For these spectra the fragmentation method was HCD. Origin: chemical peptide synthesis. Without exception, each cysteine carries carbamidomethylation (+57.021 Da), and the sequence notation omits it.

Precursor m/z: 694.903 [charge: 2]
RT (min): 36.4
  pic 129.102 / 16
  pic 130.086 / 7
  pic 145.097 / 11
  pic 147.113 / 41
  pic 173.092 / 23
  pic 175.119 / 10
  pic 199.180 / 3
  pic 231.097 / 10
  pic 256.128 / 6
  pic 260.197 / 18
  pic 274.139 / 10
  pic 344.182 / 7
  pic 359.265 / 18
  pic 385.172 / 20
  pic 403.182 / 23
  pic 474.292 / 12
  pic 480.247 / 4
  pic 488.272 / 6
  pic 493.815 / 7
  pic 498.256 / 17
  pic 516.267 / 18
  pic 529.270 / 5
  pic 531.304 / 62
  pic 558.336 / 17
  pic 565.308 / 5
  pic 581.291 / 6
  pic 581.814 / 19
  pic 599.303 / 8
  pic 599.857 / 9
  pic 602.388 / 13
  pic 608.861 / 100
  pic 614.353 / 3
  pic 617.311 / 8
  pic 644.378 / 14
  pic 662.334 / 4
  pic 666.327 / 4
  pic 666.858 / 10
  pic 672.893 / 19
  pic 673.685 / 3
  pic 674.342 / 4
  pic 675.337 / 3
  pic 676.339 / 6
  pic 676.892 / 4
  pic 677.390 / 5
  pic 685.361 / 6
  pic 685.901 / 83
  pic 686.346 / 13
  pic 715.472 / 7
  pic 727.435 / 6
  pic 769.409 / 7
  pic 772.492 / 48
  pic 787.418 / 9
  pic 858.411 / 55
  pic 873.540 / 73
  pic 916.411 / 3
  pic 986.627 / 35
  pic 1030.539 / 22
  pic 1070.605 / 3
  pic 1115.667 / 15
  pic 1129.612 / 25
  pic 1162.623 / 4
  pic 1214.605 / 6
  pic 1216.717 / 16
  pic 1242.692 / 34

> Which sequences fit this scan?
TATELTGLKDVIK
Estimated confidence: almost certain, 99%
Not ruled out: none in contention

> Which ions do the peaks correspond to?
{"y1 +K": 147.113, "y2 +I": 260.197, "y3 +V": 359.265, "y4 +D": 474.292, "y5 +K": 602.388, "y6 +L": 715.472, "y7 +G": 772.492, "y8 +T": 873.540, "y9 +L": 986.627, "y9++": 493.815, "y10 +E": 1115.667, "y10++": 558.336, "y11 +T": 1216.717, "y11++": 608.861, "y12++ +A": 644.378, "b2 +TA": 173.092, "b3 +T": 274.139, "b4 +E": 403.182, "b5 +L": 516.267, "b6 +T": 617.311, "b8 +GL": 787.418, "b10 +KD": 1030.539, "b11 +V": 1129.612, "b11++": 565.308, "b12 +I": 1242.692, "y1-H2O": 129.102, "y1-NH3": 130.086, "y11-H2O++": 599.857, "b3-H2O": 256.128, "b4-H2O": 385.172, "b5-H2O": 498.256, "b6-H2O": 599.303, "b8-H2O": 769.409, "a2": 145.097, "a5": 488.272, "precursor-H2O++": 685.901, "int(TE)": 231.097, "int(TEL)": 344.182}

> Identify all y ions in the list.
y1, y2, y3, y4, y5, y6, y7, y8, y9, y10, y11 and y12.